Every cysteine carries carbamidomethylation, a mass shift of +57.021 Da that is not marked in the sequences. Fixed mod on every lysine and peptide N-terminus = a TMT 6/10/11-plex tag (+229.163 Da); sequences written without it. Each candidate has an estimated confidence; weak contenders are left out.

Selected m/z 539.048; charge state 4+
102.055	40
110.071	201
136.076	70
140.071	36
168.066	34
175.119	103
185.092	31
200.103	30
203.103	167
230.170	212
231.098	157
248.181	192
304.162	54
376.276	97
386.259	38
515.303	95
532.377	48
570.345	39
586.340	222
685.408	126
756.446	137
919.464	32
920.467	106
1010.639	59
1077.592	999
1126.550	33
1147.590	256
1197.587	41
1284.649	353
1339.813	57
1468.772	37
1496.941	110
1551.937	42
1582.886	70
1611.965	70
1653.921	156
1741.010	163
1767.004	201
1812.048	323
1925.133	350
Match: GVEAVAIHGGKDQEER
How sure: very high, 99%
Other candidates: none close
Molecular formula: C86[13C]8H155N25[15N]2O30
Theoretical neutral mass: 2152.1642 Da
Explained intensity: 34%
Backbone bonds with an ion: 9 of 15
Protein match: Probable ATP-dependent RNA helicase DDX41 (DDX41, Q9UJV9)
Location: 456-471
Measured neutral mass: 2152.163 Da
Order not shown by the fragments: G1-V2, G9-E14
Fragment matches: Imm-E at 102.055; Imm-H at 110.071; y1 at 175.119; intact tag at 230.170; y2 at 304.162; b2 at 386.259; b3 at 515.303; b4 at 586.340; b5 at 685.408; b6 at 756.446; y8 at 1147.590; y9 at 1284.649; y11 at 1468.772

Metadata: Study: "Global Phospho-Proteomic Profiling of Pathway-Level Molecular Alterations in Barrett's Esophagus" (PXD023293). Organism(s): Homo sapiens. Conditions of this sample: material: esophageal biopsy; multiplexed: Barrett's esophagus, paired adjacent normal and non-Barrett's control biopsies. The proteins were cleaved with trypsin. Which instrument? Q Exactive HF-X. Where isotope peaks gave a fragment's charge, it was converted to its singly charged m/z.